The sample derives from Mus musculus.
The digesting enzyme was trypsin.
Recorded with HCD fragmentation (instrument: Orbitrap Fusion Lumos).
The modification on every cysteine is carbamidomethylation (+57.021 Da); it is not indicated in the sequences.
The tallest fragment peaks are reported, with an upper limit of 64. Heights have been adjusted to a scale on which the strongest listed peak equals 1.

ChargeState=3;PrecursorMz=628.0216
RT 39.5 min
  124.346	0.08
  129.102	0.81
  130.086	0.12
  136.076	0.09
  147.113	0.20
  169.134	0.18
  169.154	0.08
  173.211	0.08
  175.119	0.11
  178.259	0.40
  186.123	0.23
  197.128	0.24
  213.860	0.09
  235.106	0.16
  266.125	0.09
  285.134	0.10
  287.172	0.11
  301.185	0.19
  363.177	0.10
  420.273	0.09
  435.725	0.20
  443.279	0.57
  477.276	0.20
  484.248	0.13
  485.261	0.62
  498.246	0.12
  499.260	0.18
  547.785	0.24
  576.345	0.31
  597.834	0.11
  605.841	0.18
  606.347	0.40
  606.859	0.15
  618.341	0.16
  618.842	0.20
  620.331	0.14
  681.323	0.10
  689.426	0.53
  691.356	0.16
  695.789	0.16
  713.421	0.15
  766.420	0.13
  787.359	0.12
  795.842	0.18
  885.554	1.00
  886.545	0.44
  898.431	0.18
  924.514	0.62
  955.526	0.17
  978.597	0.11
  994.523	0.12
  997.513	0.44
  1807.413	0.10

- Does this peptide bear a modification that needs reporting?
  No, there is none to report.

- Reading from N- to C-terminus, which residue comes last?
  K, that is, lysine.

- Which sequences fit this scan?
  AGHFDKEIVPVLVSSRK
ID confidence: confident
Lower-ranked matches: none found

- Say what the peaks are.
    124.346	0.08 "unknown"
  129.102	0.81 "y1-H2O"
  130.086	0.12 "y1-NH3"
  136.076	0.09 "unknown"
  147.113	0.20 "y1"
  169.134	0.18 "unknown"
  169.154	0.08 "unknown"
  173.211	0.08 "unknown"
  175.119	0.11 "unknown"
  178.259	0.40 "unknown"
  186.123	0.23 "unknown"
  197.128	0.24 "unknown"
  213.860	0.09 "unknown"
  235.106	0.16 "unknown"
  266.125	0.09 "b3"
  285.134	0.10 "unknown"
  287.172	0.11 "unknown"
  301.185	0.19 "unknown"
  363.177	0.10 "unknown"
  420.273	0.09 "unknown"
  435.725	0.20 "unknown"
  443.279	0.57 "y8 2+"
  477.276	0.20 "y4"
  484.248	0.13 "unknown"
  485.261	0.62 "unknown"
  498.246	0.12 "unknown"
  499.260	0.18 "b9 2+"
  547.785	0.24 "b10 2+"
  576.345	0.31 "y5"
  597.834	0.11 "unknown"
  605.841	0.18 "unknown"
  606.347	0.40 "unknown"
  606.859	0.15 "unknown"
  618.341	0.16 "unknown"
  618.842	0.20 "unknown"
  620.331	0.14 "unknown"
  681.323	0.10 "unknown"
  689.426	0.53 "y6"
  691.356	0.16 "unknown"
  695.789	0.16 "unknown"
  713.421	0.15 "unknown"
  766.420	0.13 "unknown"
  787.359	0.12 "unknown"
  795.842	0.18 "unknown"
  885.554	1.00 "y8"
  886.545	0.44 "unknown"
  898.431	0.18 "b8"
  924.514	0.62 "unknown"
  955.526	0.17 "unknown"
  978.597	0.11 "unknown"
  994.523	0.12 "unknown"
  997.513	0.44 "b9"
  1807.413	0.10 "unknown"